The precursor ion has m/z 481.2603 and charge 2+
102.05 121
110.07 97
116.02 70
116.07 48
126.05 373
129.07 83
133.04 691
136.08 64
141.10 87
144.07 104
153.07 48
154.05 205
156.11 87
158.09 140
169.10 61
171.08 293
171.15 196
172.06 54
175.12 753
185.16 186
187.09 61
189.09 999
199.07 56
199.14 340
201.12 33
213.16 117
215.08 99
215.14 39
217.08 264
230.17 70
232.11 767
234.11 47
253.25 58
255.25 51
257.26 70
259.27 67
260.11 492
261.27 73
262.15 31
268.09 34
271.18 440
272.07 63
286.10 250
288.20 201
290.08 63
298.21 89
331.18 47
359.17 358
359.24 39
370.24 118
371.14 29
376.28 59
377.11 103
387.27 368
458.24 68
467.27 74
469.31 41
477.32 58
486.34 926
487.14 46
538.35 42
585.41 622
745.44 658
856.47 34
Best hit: SEC(+57.02)VVVIR
Conf.: 99%
Chemical formula: C40H72N12O13S
Explained intensity: 75%
Cleavages seen: 6 of 7
Observed mass: 960.506 Da
Residues whose order the peaks leave open: S1-E2
What each peak is:
- imm E, 102.05
- imm C(cam), 133.04
- y1-17, 158.09
- int. VV-28, 171.15
- y1, 175.12
- int. VI-28, 185.16
- a2, 189.09
- b2-18, 199.07
- int. VV, 199.14
- int. VI, 213.16
- b2, 217.08
- int. C(+57.02)V-28, 232.11
- int. C(+57.02)V, 260.11
- y2-17, 271.18
- int. EC(+57.02)-18, 272.07
- y2, 288.20
- int. EC(+57.02), 290.08
- int. VVV, 298.21
- int. C(+57.02)VV, 359.17
- y3-17, 370.24
- b3, 377.11
- y3, 387.27
- int. C(+57.02)VVV, 458.24
- y4-17, 469.31
- y4, 486.34
- y5, 585.41
- y6, 745.44
- y7-18, 856.47

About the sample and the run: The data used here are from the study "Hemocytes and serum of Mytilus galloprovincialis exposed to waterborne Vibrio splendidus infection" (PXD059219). Source organism: Mytilus galloprovincialis. Sample details: run type: fraction series; material: hemocytes; tmt mix: 5 control and 5 Vibrio splendidus infected pools; fraction: high pH fraction 1. Digestion was done with trypsin. What were the spectra measured on? LTQ Orbitrap Elite.